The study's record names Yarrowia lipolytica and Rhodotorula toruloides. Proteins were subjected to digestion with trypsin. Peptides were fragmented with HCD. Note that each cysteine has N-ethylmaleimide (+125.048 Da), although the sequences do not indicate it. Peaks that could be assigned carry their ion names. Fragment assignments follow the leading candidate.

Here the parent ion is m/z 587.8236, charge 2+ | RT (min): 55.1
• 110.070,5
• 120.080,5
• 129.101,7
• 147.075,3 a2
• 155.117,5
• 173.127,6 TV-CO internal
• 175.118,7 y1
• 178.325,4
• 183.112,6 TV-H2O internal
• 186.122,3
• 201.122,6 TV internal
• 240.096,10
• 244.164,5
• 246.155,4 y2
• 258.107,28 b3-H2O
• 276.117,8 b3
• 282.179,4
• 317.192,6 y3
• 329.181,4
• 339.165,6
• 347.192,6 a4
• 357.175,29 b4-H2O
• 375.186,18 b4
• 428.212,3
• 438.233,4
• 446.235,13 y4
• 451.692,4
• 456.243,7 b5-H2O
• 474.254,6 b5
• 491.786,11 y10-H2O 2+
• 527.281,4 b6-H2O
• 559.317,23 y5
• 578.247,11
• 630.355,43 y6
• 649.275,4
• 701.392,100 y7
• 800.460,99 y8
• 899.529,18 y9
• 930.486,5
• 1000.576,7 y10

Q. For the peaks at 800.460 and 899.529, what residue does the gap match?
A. The difference is 99.069, which corresponds to valine (V), residue mass 99.068.

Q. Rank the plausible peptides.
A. SSTVVAALEAAR (confident)